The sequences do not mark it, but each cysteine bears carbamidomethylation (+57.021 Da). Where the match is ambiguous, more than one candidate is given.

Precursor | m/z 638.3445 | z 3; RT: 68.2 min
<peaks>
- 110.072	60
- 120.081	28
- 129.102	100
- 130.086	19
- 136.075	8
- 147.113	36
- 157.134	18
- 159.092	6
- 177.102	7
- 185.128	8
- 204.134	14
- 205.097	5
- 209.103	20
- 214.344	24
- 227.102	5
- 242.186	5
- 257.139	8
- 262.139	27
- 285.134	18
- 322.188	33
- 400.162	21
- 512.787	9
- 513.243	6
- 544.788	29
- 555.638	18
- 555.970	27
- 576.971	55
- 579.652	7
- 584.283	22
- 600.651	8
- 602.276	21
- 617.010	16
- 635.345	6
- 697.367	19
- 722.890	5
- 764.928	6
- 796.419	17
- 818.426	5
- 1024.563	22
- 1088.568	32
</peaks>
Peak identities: y1 147.113, y2 262.139, y5 635.345, y9 1088.568, y9++ 544.788, y12++ 722.890, y13++ 796.419, y14+++ 576.971, y15+++ 600.651, b2 185.128, b3 322.188, b5 584.283, b6 697.367, y1-H2O 129.102, y1-NH3 130.086, y9-CH4SO 1024.563, y9-CH4SO++ 512.787, a2 157.134, prec-CH4SO+++ 617.010, int. AH 209.103, int. PE 227.102, int. LK 242.186, int. HF-CO 257.139, int. HF 285.134, int. HFD 400.162, int. HFDL 513.243, H immonium 110.072, F immonium 120.081
Ranking:
#1 IAHFDLKPENIM[+15.9949]LLDK	0.99
Modifications: oxidation on M12
Error: -0.6 ppm
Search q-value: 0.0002

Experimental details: Species sampled: Mus musculus. The sample: strain: mHippoE-2; material: hippocampal cell line lysate; extract: RNA pulldown, streptavidin-agarose, biotin elution. Cleavage enzyme: trypsin. Mass spectrometer: Q Exactive HF.